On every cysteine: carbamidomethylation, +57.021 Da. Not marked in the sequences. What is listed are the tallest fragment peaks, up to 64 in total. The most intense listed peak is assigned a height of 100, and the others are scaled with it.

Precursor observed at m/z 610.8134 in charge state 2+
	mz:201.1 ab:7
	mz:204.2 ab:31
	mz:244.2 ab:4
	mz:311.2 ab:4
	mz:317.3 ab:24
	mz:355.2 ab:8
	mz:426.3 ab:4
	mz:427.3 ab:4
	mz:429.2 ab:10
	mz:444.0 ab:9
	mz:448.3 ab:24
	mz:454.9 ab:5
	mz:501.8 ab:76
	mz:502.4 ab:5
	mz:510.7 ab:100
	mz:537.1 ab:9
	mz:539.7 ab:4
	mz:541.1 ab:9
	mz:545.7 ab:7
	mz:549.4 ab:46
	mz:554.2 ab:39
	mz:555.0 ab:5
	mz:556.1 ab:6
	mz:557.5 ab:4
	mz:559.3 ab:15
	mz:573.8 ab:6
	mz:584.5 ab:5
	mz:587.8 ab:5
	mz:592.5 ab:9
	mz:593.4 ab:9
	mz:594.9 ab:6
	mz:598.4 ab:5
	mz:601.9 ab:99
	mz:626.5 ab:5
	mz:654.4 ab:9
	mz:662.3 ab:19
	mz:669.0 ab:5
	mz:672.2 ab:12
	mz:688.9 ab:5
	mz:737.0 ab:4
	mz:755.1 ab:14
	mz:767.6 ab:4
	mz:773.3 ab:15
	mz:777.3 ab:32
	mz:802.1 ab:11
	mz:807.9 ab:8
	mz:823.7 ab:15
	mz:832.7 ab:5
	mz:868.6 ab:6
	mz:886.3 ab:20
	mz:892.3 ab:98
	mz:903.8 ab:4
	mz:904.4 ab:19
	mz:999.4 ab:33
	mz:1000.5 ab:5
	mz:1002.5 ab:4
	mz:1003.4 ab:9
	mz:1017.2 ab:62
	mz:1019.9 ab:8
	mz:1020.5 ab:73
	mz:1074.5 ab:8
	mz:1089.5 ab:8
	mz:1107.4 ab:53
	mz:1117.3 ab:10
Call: ISQDDITMIGK
Assignment confidence: 50%
Other possibilities: ISQDDLTMIGK (50%)
These differ only by I and L, which have the same mass.
What each peak is, taking the likeliest candidate: y9++ 510.7; p-H2O++ 601.9; y8 892.3; y9 1020.5; b9 1017.2; y10 1107.4; y5 549.4; y10++ 554.2; b9-H2O 999.4; y7 777.3; y2 204.2; y4 448.3; y3 317.3; b8-H2O 886.3; y6 662.3; b8 904.4; b5 559.3; b7 773.3; b6 672.2; y9-NH3 1003.4; b4 444.0; b6-H2O 654.4; b5-H2O 541.1; y10-H2O 1089.5; b10 1074.5; b2 201.1; b3-H2O 311.2; y9-H2O 1002.5; b4-NH3 427.3; b4-H2O 426.3

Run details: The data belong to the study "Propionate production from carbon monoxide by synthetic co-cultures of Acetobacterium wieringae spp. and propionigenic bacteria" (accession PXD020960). Species in the dataset: Acetobacterium wieringae and Anaerotignum neopropionicum DSM 3847. The study asks how a synthetic co-culture of the carboxydotrophic acetogen Acetobacterium wieringae strain JM and the propionigenic Anaerotignum neopropionicum converts carbon monoxide into propionate. Co-cultures grown on CO with acetate were sampled for proteomics at the acetogenic phase (day 4) and at later propionigenic phases (days 11 and 15); gel lanes were cut into slices and measured separately. The sample: strain: Acetobacterium wieringae strain JM + Anaerotignum neopropionicum DSM 3847; material: cell pellet; treatment: carbon monoxide with 20 mM acetate; medium: basal medium with 1 mM formate, 0.1 g/L yeast extract, 20 mM acetate, CO/N2/CO2 (50:30:20) headspace; time: day 4; extract: SDS lysate, in-gel trypsin digest; fraction: gel slice 2. The sample was digested using trypsin. The measurements used LTQ Orbitrap as the mass spectrometer and CID for fragmentation. Fragment masses are of low resolution, good to about 0.5 m/z.